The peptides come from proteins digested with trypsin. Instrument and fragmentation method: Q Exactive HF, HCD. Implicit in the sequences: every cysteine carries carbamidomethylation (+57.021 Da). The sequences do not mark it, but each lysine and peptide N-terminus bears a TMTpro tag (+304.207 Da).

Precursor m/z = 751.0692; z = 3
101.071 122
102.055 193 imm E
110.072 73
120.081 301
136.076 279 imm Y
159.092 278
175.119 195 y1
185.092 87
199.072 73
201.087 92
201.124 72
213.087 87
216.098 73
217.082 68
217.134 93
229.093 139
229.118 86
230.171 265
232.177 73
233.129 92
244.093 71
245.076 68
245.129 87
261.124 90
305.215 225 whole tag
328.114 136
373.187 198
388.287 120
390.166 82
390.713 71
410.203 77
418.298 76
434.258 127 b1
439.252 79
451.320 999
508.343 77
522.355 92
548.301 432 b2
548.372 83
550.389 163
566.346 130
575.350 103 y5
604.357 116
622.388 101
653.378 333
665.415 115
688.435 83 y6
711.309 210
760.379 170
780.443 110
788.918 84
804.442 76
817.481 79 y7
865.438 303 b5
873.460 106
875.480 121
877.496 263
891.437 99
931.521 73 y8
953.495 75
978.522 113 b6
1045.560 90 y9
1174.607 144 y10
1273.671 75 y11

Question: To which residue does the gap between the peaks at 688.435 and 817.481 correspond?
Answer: Subtraction gives 129.046, which matches the residue mass of glutamate (E) (129.043).

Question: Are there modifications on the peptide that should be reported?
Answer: No.

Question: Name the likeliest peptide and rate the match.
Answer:
  ENPYGLVENNELTVVTR - 99%

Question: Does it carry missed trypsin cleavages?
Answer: None present.